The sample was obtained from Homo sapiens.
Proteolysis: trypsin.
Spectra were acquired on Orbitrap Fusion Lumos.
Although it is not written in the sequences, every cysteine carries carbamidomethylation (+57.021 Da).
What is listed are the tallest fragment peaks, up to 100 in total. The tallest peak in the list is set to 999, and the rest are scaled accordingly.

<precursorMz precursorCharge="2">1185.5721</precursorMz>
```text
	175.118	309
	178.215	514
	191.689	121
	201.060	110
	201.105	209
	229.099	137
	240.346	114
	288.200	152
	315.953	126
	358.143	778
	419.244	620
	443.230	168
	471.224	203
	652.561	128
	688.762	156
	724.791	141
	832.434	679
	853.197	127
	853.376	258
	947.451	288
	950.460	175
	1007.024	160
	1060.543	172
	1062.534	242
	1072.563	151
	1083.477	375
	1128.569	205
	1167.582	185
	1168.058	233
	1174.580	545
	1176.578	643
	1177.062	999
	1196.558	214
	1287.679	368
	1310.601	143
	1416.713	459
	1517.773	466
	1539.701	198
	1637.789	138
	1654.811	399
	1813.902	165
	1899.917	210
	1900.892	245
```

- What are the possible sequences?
  PMEISGTHTEINLDNAIDMIR
Posterior probability: 0.99
Alternative assignments: none

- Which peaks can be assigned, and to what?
  1177.062	p-17^2+
358.143	b3
832.434	y7
1176.578	p-18^2+
419.244	y3
1174.580	y10
1517.773	y13
1416.713	y12
1654.811	y14
1083.477	b10
1287.679	y11
175.118	y1
947.451	y8
853.376	b8
1062.534	y19-18^2+
1196.558	b11
1899.917	y17
201.105	a2
471.224	b4
950.460	y17^2+
1060.543	y9
443.230	a4
288.200	y2
1310.601	b12
1637.789	y14-17
229.099	b2

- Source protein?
  NAD(P) transhydrogenase, mitochondrial (NNT, Q13423), residues 902 to 922.

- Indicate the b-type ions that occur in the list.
  b2, b3, b4, b8, b10, b11 and b12.

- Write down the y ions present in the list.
  y1, y2, y3, y7, y8, y9, y10, y11, y12, y13, y14 and y17.